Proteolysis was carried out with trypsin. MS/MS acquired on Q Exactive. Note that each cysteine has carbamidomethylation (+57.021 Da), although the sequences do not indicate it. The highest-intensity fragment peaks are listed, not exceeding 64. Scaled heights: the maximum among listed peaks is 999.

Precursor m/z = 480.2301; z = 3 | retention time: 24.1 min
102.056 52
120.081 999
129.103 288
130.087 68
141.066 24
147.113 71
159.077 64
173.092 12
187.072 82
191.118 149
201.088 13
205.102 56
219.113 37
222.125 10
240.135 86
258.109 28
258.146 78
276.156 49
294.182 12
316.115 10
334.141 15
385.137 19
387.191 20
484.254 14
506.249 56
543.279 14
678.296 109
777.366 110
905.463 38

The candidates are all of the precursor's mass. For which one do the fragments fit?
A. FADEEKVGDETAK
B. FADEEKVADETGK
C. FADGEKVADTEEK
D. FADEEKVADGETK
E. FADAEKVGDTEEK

Option E: FADAEKVGDTEEK. b and y ions that find a matching peak: 3 for A, 3 for B, 5 for C, 3 for D and 8 for E.

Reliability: confident
Peak assignments:
- E immonium, 102.056
- F immonium, 120.081
- y1-18, 129.103
- y1-17, 130.087
- y1, 147.113
- int. AD-28, 159.077
- int. AE-28, 173.092
- int. AD, 187.072
- a2, 191.118
- int. AE, 201.088
- b2, 219.113
- int. ADA, 258.109
- y2-18, 258.146
- y2, 276.156
- int. DAE, 316.115
- b3, 334.141
- y3-18, 387.191
- y4, 506.249
- y6, 678.296
- y7, 777.366
- y8, 905.463